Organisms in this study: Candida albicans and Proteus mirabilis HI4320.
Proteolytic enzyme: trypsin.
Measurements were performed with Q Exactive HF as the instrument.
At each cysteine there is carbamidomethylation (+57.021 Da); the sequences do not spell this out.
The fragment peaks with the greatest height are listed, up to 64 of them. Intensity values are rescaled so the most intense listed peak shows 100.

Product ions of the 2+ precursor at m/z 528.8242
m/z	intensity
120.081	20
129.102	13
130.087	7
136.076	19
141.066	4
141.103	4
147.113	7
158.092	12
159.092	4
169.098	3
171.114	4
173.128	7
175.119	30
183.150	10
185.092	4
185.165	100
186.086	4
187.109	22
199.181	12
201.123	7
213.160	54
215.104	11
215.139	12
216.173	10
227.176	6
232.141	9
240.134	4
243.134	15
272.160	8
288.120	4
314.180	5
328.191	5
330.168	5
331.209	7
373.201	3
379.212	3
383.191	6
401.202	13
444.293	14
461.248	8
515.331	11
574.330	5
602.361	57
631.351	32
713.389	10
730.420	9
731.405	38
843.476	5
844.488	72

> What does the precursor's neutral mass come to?
A neutral mass of 1055.634 Da follows from (m/z − 1.00728) × 2.

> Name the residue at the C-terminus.
The residue is arginine (R).

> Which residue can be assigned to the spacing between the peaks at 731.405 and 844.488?
Between the peaks lies a gap of 113.083, matching leucine or isoleucine (L/I), for which the residue mass is 113.084.

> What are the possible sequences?
VIIESAIVGR
Conf.: 0.99

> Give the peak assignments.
{"a2": 185.165, "y8": 844.488, "y6": 602.361, "b2": 213.160, "y7": 731.405, "y1": 175.119, "internal-IE": 243.134, "y4": 444.293, "internal-IESA": 401.202, "internal-II-28": 199.181, "internal-IE-28": 215.139, "y1-17": 158.092, "y5": 515.331, "y7-18": 713.389, "y2": 232.141, "internal-SAI": 272.160, "y3": 331.209, "internal-II": 227.176, "y3-17": 314.180, "internal-IES": 330.168, "internal-ESA": 288.120}

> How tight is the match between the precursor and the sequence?
Calc. m/z 528.8242, error 0.0 ppm.

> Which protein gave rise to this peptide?
D-alanine--D-alanine ligase (ddl, B4ETX3, Proteus mirabilis), residues 218 to 227.

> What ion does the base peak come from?
You are looking at a2 at m/z 185.165, which corresponds to the first 2 residues (VI), charge 1+, minus CO.